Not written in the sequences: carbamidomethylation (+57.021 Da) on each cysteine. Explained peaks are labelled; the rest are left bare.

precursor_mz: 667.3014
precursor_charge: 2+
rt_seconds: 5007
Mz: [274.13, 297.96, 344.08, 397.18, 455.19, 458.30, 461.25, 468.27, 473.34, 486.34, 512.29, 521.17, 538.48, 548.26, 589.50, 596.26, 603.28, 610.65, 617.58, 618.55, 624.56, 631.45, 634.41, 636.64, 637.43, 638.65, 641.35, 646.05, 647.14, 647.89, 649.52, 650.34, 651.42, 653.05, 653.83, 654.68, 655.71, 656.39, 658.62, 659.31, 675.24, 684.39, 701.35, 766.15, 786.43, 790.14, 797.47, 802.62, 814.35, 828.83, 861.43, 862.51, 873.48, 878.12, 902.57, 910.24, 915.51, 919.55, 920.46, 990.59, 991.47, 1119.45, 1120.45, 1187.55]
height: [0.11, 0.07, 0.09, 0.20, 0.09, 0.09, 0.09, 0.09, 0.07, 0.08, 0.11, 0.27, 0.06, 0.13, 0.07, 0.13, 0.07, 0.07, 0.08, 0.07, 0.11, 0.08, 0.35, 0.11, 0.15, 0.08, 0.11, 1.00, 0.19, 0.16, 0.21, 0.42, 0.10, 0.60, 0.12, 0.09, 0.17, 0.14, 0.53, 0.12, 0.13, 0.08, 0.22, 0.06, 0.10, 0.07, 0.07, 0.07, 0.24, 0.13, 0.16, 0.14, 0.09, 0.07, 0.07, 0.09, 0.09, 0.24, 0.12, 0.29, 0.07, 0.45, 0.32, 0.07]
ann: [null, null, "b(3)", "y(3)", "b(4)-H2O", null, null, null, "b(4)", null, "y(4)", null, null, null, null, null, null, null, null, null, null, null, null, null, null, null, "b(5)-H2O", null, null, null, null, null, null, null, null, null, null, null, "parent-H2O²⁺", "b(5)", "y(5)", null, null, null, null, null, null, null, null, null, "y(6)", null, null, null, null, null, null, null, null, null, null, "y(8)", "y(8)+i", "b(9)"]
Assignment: TLEEWYDYSK
Est. probability: 99%
Other candidates: -
Modifications: none | Molecular formula: C62H84N12O21 | Theoretical neutral mass: 1332.5874 Da | Matched intensity: 24% | Bond coverage: 7 of 9 | Taxon: Bacillus subtilis

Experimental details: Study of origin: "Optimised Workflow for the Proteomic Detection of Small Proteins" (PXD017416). The sample was obtained from Bacillus subtilis subsp. subtilis str. 168. Sample details: strain: 168 trp+; material: cells; extract: Lys-C digest; method: LTQ Orbitrap Elite, CID. Fragmented using CID. MS2 resolution: low (0.5 m/z tolerance).